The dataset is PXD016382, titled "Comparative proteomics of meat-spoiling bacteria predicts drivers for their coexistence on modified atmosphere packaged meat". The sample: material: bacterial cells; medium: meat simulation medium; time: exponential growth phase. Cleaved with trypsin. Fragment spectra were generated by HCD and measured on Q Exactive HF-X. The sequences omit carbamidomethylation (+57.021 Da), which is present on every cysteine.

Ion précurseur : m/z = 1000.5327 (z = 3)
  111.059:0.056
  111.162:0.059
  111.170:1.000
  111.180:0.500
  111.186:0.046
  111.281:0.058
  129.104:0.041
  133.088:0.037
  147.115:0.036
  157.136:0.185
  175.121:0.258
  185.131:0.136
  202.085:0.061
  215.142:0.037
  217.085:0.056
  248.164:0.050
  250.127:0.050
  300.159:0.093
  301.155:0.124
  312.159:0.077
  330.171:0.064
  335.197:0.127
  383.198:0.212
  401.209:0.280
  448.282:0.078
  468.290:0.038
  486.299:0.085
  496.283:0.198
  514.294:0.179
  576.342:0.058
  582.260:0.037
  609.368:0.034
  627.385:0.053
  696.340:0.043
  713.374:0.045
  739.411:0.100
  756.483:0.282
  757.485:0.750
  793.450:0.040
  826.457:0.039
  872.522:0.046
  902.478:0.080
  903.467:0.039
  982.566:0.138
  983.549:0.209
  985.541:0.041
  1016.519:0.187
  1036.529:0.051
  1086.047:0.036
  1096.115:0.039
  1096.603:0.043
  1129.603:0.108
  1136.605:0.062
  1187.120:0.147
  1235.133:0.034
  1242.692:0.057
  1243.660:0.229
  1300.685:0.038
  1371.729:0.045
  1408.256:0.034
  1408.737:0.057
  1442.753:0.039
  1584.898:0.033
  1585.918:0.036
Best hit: ALDTIITTVDEEKQAELLNYYQLSTK
Confidence: firm
Modified residues: none
Calculated mass: 2998.5387 Da
Error: +12.5 ppm
Bonds covered: 17 of 25
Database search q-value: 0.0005
Protein match: Hydroxymethylglutaryl-CoA synthase (mvaS, A0A1D2L756)
Location: 243-268
Residues the ladder does not order: A1-L2, T7-V9, D10-A15
Marked peaks:
147.115  y1 +K
248.164  y2 +T
335.197  y3 +S
448.282  y4 +L
576.342  y5 +Q
739.411  y6 +Y
902.478  y7 +Y
1016.519  y8 +N
1129.603  y9 +L
1242.692  y10 +L
1371.729  y11 +E
1036.529  y17^2
1187.120  y20^2 +TTV
1243.660  y21^2 +I
185.131  b2 +AL
300.159  b3 +D
401.209  b4 +T
514.294  b5 +I
627.385  b6 +I
129.104  y1-H2O
713.374  y12-NH3^2
1235.133  y21-NH3^2
383.198  b4-H2O
496.283  b5-H2O
609.368  b6-H2O
157.136  a2
486.299  a5
312.159  internal LDT-H2O
330.171  internal LDT